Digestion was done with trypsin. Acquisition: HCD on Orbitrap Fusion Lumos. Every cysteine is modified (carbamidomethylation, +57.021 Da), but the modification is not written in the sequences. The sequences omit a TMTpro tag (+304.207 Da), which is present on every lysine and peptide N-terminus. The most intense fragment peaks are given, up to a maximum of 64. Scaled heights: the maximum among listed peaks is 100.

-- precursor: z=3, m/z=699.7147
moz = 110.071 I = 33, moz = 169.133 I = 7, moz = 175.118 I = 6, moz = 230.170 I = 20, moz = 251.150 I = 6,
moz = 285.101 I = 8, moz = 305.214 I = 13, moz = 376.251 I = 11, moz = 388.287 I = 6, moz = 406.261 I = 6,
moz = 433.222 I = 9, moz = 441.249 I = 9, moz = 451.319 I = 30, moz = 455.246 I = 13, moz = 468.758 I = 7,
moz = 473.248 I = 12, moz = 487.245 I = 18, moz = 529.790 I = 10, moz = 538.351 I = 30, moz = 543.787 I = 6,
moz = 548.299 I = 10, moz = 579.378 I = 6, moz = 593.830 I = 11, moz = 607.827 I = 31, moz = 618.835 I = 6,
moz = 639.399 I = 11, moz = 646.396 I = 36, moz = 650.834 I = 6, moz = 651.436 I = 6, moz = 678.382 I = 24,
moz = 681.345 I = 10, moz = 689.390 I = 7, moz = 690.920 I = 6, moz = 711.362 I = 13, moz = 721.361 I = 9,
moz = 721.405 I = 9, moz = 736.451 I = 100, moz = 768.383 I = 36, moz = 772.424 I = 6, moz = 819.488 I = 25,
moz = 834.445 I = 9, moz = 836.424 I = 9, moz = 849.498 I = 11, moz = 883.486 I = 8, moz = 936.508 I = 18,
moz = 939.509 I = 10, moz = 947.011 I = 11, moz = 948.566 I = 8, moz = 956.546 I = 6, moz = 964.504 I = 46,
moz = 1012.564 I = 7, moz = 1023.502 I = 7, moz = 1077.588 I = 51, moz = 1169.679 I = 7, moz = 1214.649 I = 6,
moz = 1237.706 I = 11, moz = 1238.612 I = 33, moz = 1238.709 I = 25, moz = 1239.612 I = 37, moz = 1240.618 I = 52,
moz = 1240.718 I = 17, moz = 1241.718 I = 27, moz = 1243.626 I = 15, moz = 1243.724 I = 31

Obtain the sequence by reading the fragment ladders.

Precursor m/z 699.7147 at 3+ works out to 2096.122 Da neutral mass.

y fragments, read from the C-terminus, starting with one water and one proton (19.018):
y1 451.319: +432.301 = K(+304.21)
y2 538.351: +87.032 = S
y3 639.399: +101.048 = T
y4 736.451: +97.052 = P
y5 883.486: +147.035 = M(+15.99)
From the last y ion to the whole peptide (MH+): 1213.64 = a gap that this step does not resolve

Starting from a proton (1.007), the b series reads from the N-terminus:
b2 548.299: +547.292 = a gap that may be D + Q, or E + N, or G + W, after taking off the terminal +304.21 (this step gives no order)
b3 711.362: +163.063 = Y
b4 768.383: +57.021 = G
b6 964.504: +196.121 = a gap that may be P + V (this step gives no order)
b7 1077.588: +113.084 = L/I
b8 1214.649: +137.061 = H

These steps get as far as (547.292 Da)YG(196.121 Da)LHM[+15.9949]PTSK, leaving the gaps open. L stands for leucine or isoleucine, which have the same mass.

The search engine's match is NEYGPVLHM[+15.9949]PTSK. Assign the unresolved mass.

- [+304.2071]-NE: calculated 547.293, observed 547.292
- PV: calculated 196.121, observed 196.121
Calculated mass 2096.122 Da; observed 2096.122 Da.

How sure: secure, 99%
Annotated peaks: 451.319 -> y1 | 538.351 -> y2 | 639.399 -> y3 | 736.451 -> y4 | 883.486 -> y5 | 548.299 -> b2 | 711.362 -> b3 | 768.383 -> b4 | 964.504 -> b6 | 1077.588 -> b7 | 1214.649 -> b8 | 607.827 -> b8++ | 681.345 -> b9++ | 819.488 -> y5-CH4SO | 956.546 -> y6-CH4SO | 721.361 -> b10-NH3++ | 936.508 -> a6 | 678.382 -> precursor-CH4SO+++ | 110.071 -> immonium H | 305.214 -> cleaved tag